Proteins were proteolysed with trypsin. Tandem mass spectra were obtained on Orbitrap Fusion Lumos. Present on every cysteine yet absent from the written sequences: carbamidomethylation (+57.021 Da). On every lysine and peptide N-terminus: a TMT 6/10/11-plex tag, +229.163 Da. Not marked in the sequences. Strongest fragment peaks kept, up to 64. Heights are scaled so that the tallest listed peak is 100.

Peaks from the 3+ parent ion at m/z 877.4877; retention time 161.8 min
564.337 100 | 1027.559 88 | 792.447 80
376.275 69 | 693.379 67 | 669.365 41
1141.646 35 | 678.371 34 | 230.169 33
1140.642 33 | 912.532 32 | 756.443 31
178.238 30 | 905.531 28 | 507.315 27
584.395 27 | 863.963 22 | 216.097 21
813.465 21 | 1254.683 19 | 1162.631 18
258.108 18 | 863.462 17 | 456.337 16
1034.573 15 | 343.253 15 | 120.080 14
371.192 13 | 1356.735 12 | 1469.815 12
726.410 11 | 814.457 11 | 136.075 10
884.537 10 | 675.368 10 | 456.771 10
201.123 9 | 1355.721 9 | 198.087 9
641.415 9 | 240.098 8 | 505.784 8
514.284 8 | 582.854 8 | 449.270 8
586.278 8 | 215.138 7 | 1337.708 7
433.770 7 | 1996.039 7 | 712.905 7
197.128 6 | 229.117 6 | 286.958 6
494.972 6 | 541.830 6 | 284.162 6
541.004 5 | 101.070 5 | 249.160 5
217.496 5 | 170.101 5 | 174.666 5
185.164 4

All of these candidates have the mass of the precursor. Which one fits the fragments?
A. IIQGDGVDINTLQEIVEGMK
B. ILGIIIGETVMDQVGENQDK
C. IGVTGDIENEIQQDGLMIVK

Option A, IIQGDGVDINTLQEIVEGMK.

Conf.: near certain, 99%
Fragment matches:
y1+	376.275
y2+	507.315
y3+	564.337
y4+	693.379
y5+	792.447
y6+	905.531
y7+	1034.573
y8+	1162.631
b1+	343.253
b2+	456.337
b3+	584.395
b4+	641.415
b5+	756.443
b6+	813.465
b7+	912.532
b8+	1027.559
b9+	1140.642
b10+	1254.683
b11+	1355.721
y4-H2O+	675.368
a7+	884.537
internal-TL-H2O	197.128
internal-NT-H2O	198.087
internal-DI-CO	201.123
internal-TL	215.138
internal-NT	216.097
internal-DI	229.117
internal-QE-H2O	240.098
internal-QE	258.108
internal-LQE	371.192
imm Q	101.070
intact tag	230.169
b9+ isotope	1141.646
b11+ isotope	1356.735